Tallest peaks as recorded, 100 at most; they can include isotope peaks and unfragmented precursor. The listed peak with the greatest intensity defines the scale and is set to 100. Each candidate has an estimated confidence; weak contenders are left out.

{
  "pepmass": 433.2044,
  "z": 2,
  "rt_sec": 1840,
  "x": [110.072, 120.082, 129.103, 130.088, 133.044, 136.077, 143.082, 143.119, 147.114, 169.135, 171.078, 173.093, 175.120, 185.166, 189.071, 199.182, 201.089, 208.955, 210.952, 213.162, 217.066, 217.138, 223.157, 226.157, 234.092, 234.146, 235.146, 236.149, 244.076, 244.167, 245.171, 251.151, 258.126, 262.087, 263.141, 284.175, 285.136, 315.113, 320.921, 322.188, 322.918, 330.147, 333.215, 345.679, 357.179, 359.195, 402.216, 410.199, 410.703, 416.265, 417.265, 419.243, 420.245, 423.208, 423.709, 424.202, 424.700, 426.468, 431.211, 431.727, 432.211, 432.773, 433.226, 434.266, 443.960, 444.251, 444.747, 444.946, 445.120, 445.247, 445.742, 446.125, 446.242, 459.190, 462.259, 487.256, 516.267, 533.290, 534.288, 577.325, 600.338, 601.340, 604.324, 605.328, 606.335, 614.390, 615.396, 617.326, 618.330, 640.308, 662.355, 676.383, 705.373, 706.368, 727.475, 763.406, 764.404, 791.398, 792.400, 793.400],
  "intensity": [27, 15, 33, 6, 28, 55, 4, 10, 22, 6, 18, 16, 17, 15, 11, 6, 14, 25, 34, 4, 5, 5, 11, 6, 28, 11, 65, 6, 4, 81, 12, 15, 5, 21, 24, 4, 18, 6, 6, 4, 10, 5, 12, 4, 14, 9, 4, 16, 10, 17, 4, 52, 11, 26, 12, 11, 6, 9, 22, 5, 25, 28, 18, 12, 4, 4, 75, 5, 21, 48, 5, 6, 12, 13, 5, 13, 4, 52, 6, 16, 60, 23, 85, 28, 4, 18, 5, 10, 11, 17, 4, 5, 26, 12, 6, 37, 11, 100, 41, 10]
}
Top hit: C(cam)TANPFR
How sure: secure
Modifications: carbamidomethylation on C1; Chemical formula: C36H56N12O11S; Monoisotopic mass: 864.3912 Da; Backbone bonds with an ion: 6 of 6; Specificity: one end was not made by the enzyme
Labelled peaks:
120.082: imm(F)
133.044: a1
175.120: y1
234.092: a2
244.076: b2-H2O
262.087: b2
315.113: b3-H2O
322.188: y2
402.216: y3-NH3
419.243: y3
420.245: y3 isotope
424.202: precursor-H2O++
424.700: precursor-H2O++ isotope
533.290: y4
604.324: y5
605.328: y5 isotope
606.335: y5 2nd isotope
705.373: y6

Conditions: The origin of the sample is Homo sapiens. Global proteomics of tracheal aspirate and plasma from intubated extremely premature infants with lung injury, to find the composition and origin of lung fluid proteins and candidate biomarkers of later respiratory outcome. This deposit contains tracheal aspirate and plasma runs from different infants. Conditions of this sample: material: tracheal aspirate; clinical group: intubated premature infant with lung injury. Protease for the digest: trypsin. The instrument in this experiment was Q Exactive; ions were fragmented by HCD.